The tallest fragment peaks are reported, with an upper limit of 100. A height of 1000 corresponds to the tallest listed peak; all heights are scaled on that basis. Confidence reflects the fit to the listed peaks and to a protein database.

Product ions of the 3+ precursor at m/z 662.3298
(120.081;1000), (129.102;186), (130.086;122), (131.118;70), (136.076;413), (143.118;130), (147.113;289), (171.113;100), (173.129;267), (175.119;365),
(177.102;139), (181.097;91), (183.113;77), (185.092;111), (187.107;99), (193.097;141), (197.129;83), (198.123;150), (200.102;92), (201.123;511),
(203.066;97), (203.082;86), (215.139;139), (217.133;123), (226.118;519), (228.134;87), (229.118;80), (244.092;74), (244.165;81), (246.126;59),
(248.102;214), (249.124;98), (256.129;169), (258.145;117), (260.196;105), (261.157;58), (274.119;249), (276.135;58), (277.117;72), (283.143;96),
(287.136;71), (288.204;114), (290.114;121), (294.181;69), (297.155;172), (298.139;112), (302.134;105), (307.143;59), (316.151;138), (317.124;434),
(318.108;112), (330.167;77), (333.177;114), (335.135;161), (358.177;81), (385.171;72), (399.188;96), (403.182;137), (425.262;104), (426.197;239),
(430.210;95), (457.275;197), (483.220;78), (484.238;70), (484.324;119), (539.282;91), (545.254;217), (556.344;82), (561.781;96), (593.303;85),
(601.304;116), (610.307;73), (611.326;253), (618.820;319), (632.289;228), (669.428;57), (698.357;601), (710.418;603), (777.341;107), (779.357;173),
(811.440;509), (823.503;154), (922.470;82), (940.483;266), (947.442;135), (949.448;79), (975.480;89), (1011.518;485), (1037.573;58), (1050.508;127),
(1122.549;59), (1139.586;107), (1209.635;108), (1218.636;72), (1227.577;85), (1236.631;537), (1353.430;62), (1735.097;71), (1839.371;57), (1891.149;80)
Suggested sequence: [Carbamyl]-GFSLSDVPQAEISGEHLR, 99%
Intensity explained: 44%
Neutral mass: 1983.968 Da
Residues the ladder does not order: G1-F2, L4-V7, G14-E15
Labelled peaks:
* 120.081 = immonium F
* 698.357 = y(6)
* 1236.631 = y(11)
* 811.440 = y(7)
* 1011.518 = y(9)
* 317.124 = b(3)-H2O
* 175.119 = y(1)
* 618.820 = y(11)++
* 940.483 = y(8)
* 611.326 = y(5)
* 426.197 = int(PQAE)
* 248.102 = b(2)
* 297.155 = int(PQA)
* 335.135 = b(3)
* 316.151 = int(LSD)
* 403.182 = int(SLSD)
* 258.145 = int(ISG)
* 288.204 = y(2)
* 298.139 = int(LSD-H2O)
* 1139.586 = y(10)
* 302.134 = int(SDV)
* 425.262 = y(3)
* 399.188 = int(SDVP)
* 561.781 = y(10)-NH3++
* 430.210 = b(4)-H2O
* 539.282 = int(PQAEI)
* 922.470 = y(8)-H2O
* 330.167 = int(EIS)
* 610.307 = y(11)-NH3++
* 1122.549 = y(10)-NH3
* 307.143 = a(3)

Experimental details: Species: Homo sapiens. Protease used: trypsin. MS/MS fragmentation: HCD.